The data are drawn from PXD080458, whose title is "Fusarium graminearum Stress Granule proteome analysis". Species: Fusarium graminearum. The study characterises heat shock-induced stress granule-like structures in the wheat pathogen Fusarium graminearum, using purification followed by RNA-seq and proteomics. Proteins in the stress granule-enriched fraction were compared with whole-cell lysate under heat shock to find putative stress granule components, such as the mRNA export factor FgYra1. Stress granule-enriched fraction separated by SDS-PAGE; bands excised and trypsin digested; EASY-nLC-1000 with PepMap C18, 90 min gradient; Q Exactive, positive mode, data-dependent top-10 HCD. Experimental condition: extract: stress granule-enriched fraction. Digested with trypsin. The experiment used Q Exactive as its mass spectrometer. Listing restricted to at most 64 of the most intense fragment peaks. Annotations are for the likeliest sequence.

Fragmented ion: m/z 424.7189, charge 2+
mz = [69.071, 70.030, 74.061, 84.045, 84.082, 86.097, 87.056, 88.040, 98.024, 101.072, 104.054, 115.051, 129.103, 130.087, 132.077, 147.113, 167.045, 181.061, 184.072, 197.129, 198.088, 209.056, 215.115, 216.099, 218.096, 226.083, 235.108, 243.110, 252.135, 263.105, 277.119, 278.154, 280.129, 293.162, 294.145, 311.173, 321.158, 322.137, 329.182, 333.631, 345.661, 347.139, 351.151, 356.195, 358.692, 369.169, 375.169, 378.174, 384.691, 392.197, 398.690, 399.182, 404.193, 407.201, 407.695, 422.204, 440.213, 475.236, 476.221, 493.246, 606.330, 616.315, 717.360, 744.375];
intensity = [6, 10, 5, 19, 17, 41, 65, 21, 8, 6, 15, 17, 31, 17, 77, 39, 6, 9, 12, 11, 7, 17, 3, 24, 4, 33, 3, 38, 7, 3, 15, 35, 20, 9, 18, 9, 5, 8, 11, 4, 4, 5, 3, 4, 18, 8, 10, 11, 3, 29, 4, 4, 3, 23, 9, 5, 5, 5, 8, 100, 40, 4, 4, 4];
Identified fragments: y1 (147.11), y2 (278.15), y3 (392.20), y4 (493.25), y5 (606.33), b2 (243.11), b3 (356.20), y1-H2O (129.10), y1-NH3 (130.09), y3-NH3 (375.17), y4-H2O (475.24), y4-NH3 (476.22), y6-NH3 (717.36), y6-H2O^2+ (358.69), b2-NH3 (226.08), b4-NH3 (440.21), a1 (87.06), a2 (215.12), TN-H2O internal (198.09), TN internal (216.10), ITN-H2O internal (311.17), ITN internal (329.18), TNM internal (347.14), imm T (74.06), imm Q-NH3 (84.05), imm K-NH3 (84.08), imm L/I (86.10), imm Q (101.07), imm M (104.05)
Putative IDs:
#1 NQITNMK | high
Chemical formula: C34H61N11O12S; Calculated monoisotopic mass: 847.4222 Da; Precursor mass error: +1.2 ppm; Intensity explained: 63%; Bonds covered: 5 of 6; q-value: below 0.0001; Order taken from the database: N1-Q2